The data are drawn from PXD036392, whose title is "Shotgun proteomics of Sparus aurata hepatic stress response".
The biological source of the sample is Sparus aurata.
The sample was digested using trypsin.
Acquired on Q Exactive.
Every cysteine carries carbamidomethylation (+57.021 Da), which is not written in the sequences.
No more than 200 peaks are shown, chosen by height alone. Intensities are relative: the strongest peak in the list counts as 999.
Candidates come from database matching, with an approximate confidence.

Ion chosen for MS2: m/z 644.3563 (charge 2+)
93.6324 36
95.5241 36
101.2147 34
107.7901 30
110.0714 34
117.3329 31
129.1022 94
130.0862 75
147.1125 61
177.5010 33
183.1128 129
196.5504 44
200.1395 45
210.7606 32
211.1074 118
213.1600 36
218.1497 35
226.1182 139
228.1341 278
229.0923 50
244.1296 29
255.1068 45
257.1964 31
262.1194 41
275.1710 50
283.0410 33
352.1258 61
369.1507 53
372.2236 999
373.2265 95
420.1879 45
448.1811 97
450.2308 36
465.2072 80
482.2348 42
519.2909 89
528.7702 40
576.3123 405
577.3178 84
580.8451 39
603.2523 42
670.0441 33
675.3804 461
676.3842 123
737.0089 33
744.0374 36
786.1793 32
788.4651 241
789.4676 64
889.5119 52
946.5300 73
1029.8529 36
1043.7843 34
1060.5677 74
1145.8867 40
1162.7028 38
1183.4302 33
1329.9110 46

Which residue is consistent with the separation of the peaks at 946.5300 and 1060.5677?
A gap of 114.0377 fits asparagine (N), residue mass 114.0429.

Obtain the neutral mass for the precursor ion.
In daltons, 1286.698, from (m/z − 1.00728) × 2.

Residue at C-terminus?
That is lysine (K).

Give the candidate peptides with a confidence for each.
LNNGTIVGFPGAK, probability 99%

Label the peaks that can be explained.
129.1022 is y1-H2O+, 130.0862 is y1-NH3+, 147.1125 is y1+, 200.1395 is a2+, 211.1074 is b2-NH3+, 213.1600 is internal IV, 218.1497 is y2+, 226.1182 is internal PGA, 228.1341 is b2+, 229.0923 is internal NN, 275.1710 is y3+, 372.2236 is y4+, 373.2265 is y4+ M+1, 482.2348 is b5-H2O+, 519.2909 is y5+, 576.3123 is y6+, 577.3178 is y6+ M+1, 675.3804 is y7+, 676.3842 is y7+ M+1, 788.4651 is y8+, 789.4676 is y8+ M+1, 889.5119 is y9+, 946.5300 is y10+, 1060.5677 is y11+